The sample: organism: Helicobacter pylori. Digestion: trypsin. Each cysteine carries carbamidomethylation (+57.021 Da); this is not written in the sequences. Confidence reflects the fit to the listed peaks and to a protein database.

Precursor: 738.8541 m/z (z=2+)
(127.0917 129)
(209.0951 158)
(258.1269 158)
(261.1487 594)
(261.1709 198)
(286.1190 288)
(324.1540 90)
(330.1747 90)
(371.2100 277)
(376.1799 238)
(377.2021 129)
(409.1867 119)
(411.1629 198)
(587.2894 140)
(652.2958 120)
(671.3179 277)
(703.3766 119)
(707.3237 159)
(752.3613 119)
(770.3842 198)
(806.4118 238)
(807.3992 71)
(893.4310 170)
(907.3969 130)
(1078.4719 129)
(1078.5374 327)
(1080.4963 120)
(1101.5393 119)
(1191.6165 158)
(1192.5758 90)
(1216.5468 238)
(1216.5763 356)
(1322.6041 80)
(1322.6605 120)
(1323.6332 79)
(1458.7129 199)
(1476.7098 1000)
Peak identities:
  376.1799 y3
  671.3179 y6
  770.3842 y7
  1322.6041 y12
  286.1190 b3
  707.3237 b7
  806.4118 b8
  893.4310 b9
  1101.5393 b11
  1216.5468 b12
  752.3613 y7-H2O
  587.2894 y11-H2O^2
  258.1269 a3
  411.1629 internal-SHAN[+0.9840]
Peptide: GPMIGNHVSHAN[+0.9840]NK 0.60 or GPMIGNHVSHANN[+0.9840]K 0.30
The doubt is over which residue is modified.
Source protein: Large ribosomal subunit protein bL28 (rpmB, P66142)
Protein positions: 11-24
Species: Helicobacter pylori